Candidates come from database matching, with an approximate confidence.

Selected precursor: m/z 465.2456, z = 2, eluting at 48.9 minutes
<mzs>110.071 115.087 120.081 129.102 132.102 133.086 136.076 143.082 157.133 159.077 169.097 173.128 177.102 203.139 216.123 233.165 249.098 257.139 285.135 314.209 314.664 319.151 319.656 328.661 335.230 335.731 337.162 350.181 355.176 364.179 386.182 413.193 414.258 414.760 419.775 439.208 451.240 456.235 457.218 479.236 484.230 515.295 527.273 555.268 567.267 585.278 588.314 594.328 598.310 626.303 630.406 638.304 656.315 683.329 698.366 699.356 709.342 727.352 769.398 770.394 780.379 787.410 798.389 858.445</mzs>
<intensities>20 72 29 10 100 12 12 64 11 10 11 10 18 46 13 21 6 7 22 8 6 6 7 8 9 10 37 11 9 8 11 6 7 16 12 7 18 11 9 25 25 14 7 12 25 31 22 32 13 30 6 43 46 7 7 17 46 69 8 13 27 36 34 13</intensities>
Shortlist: {"AAAQHFTAL": "99%"}
Error: -0.0 ppm
Intensity explained: 64%
Assigned peaks: 132.102 y1 | 203.139 y2 | 588.314 y5 | 787.410 y7 | 858.445 y8 | 143.082 b2 | 479.236 b5 | 626.303 b6 | 727.352 b7 | 364.179 b7(2+) | 798.389 b8 | 698.366 y6-18 | 769.398 y7-18 | 709.342 b7-18 | 355.176 b7-18(2+) | 780.379 b8-18 | 115.087 a2 | 451.240 a5 | 598.310 a6 | 699.356 a7 | 770.394 a8 | 257.139 internal HF-28 | 285.135 internal HF | 337.162 internal AQH | 386.182 internal HFT | 413.193 internal QHF | 457.218 internal HFTA | 484.230 internal AQHF | 110.071 immonium H | 120.081 immonium F

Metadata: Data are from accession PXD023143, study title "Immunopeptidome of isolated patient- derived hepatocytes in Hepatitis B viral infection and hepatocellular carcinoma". Material from Homo sapiens was analysed. Protease digestion: not performed. Acquisition details: instrument Orbitrap Fusion Lumos, fragmentation HCD.